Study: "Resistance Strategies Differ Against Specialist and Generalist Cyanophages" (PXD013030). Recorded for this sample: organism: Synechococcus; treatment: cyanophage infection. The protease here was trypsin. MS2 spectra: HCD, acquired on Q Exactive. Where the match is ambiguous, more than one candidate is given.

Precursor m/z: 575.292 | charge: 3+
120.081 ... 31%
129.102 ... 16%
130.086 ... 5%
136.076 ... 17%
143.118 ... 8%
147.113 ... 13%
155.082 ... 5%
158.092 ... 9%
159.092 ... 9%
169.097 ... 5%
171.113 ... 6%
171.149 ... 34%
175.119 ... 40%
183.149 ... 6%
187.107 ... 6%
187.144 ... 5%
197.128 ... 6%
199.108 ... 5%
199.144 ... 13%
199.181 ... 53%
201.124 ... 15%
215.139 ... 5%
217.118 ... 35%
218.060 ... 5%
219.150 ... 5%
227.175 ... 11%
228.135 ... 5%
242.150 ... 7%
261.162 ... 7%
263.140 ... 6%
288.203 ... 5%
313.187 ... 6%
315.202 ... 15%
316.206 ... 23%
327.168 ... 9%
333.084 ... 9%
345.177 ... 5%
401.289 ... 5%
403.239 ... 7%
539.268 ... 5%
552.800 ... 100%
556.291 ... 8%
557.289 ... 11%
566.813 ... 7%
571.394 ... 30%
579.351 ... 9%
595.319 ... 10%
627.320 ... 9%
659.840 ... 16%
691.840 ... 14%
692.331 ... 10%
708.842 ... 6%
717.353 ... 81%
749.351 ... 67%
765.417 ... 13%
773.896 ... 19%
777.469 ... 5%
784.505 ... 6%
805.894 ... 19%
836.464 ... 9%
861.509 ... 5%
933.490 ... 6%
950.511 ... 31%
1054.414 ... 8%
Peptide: LLDEGM(+15.99)AGDNVGLLLR, carrying a sodium ion in place of a proton (+21.982 Da) at an undetermined site (0.90)
Marked peaks: 175.12 -> y1; 288.20 -> y2; 401.29 -> y3; 571.39 -> y5; 784.51 -> y7; 627.32 -> y12^2+; 691.84 -> y13^2+; 749.35 -> y14^2+; 805.89 -> y15^2+; 227.18 -> b2; 1054.41 -> b10; 158.09 -> y1-NH3; 595.32 -> y12-CH4SO^2+; 659.84 -> y13-CH4SO^2+; 717.35 -> y14-CH4SO^2+; 773.90 -> y15-CH4SO^2+; 199.18 -> a2